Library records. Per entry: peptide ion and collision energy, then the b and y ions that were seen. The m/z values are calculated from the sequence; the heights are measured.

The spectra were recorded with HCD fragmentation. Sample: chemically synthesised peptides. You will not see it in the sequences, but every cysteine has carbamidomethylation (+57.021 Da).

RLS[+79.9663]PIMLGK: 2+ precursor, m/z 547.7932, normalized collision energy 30
147.113;44% [y1]
204.134;100% [y2]
270.192;21% [b2]
317.218;54% [y3]
437.191;7% [b3]
448.259;36% [y4]
647.328;44% [b5]
658.396;62% [y6]
778.368;75% [b6]
825.394;5% [y7]
891.452;45% [b7]
948.474;25% [b8]

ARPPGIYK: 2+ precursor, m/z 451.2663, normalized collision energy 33
147.113;65% [y1]
228.146;18% [b2]
240.140;4% [b5++]
296.682;2% [b6++]
310.176;40% [y2]
325.198;2% [b3]
337.697;5% [y6++]
415.748;2% [y7++]
479.272;51% [b5]
480.282;12% [y4]
577.334;6% [y5]
592.357;100% [b6]
674.387;26% [y6]
755.420;31% [b7]

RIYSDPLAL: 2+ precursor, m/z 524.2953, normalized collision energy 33
132.102;20% [y1]
203.139;26% [y2]
270.192;1% [b2]
318.161;1% [b5++]
366.687;26% [b6++]
413.276;1% [y4]
423.229;1% [b7++]
433.256;2% [b3]
458.748;2% [b8++]
520.288;4% [b4]
635.315;100% [b5]
732.367;50% [b6]
845.452;48% [b7]
916.489;16% [b8]

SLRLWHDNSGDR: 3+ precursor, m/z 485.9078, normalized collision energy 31
175.119;62% [y1]
201.123;8% [b2]
347.167;15% [y3]
357.224;19% [b3]
397.227;33% [b6++]
400.668;31% [y7++]
434.199;35% [y4]
454.741;60% [b7++]
470.309;17% [b4]
511.762;21% [b8++]
548.242;85% [y5]
550.249;6% [y9++]
555.278;8% [b9++]
583.789;4% [b10++]
628.300;10% [y10++]
641.302;31% [b11++]
656.388;56% [b5]
663.269;100% [y6]
684.842;2% [y11++]
793.447;8% [b6]
800.328;10% [y7]

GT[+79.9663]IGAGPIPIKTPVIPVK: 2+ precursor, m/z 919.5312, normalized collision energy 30
147.113;11% [y1]
246.181;3% [y2]
343.234;100% [y3]
456.318;12% [y4]
546.363;6% [y10++]
651.431;4% [y12++]
652.439;9% [y6]
679.942;20% [y13++]
743.971;14% [y15++]
753.487;4% [y7]
800.513;18% [y16++]
881.582;5% [y8]
1091.719;41% [y10]
1301.855;10% [y12]
1358.877;6% [y13]
1495.828;7% [b15]

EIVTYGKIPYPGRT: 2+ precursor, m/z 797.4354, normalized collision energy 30
120.066;2% [y1]
243.134;28% [b2]
333.188;2% [y3]
342.202;10% [b3]
430.241;15% [y4]
443.250;11% [b4]
494.782;2% [y9++]
576.314;4% [y10++]
593.304;6% [y5]
606.313;3% [b5]
626.838;13% [y11++]
663.335;3% [b6]
676.372;16% [y12++]
690.357;100% [y6]
732.914;2% [y13++]
791.430;4% [b7]
803.441;27% [y7]
904.514;18% [b8]
988.557;32% [y9]
1151.621;18% [y10]
1164.630;2% [b10]
1252.668;18% [y11]
1351.737;6% [y12]

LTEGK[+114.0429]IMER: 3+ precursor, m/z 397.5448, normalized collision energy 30
175.119;27% [y1]
215.139;17% [b2]
218.105;1% [y3++]
274.647;1% [y4++]
304.162;29% [y2]
395.716;12% [y5++]
424.226;5% [y6++]
435.202;100% [y3]
488.748;2% [y7++]
539.271;5% [y8++]
548.286;82% [y4]
643.341;4% [b5]
790.424;22% [y5]
847.445;38% [y6]
976.488;3% [y7]

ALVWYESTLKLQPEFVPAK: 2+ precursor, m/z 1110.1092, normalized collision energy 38
147.113;27% [y1]
185.128;41% [b2]
218.150;25% [y2]
284.197;30% [b3]
315.203;100% [y3]
414.271;9% [y4]
470.276;15% [b4]
561.340;3% [y5]
633.340;6% [b5]
762.382;8% [b6]
787.435;19% [y7]
1028.578;5% [y9]
1156.672;3% [y10]
1304.725;4% [b11]
1432.783;2% [b12]

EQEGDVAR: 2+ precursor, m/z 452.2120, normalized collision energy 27
175.119;14% [y1]
246.156;45% [y2]
258.108;8% [b2]
323.661;1% [y6++]
345.224;38% [y3]
387.691;1% [y7++]
460.251;16% [y4]
517.273;77% [y5]
646.315;100% [y6]
774.374;1% [y7]

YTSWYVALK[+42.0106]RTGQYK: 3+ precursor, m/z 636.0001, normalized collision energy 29
147.113;6% [y1]
265.118;23% [b2]
310.176;8% [y2]
352.150;1% [b3]
495.256;1% [y4]
518.301;5% [y8++]
538.230;1% [b4]
553.819;21% [y9++]
596.304;4% [y5]
603.354;32% [y10++]
684.885;65% [y11++]
752.405;6% [y6]
777.925;30% [y12++]
821.441;100% [y13++]
871.965;31% [y14++]
922.510;8% [y7]
1035.595;8% [y8]
1106.632;19% [y9]
1205.700;8% [y10]
1368.763;4% [y11]

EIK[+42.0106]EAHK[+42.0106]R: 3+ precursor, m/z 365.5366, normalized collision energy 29
175.119;23% [y1]
241.645;58% [y3++]
277.164;42% [y4++]
341.685;22% [y5++]
345.224;64% [y2]
426.738;100% [y6++]
482.283;47% [y3]
483.280;12% [y7++]
553.320;72% [y4]
682.363;41% [y5]
852.469;2% [y6]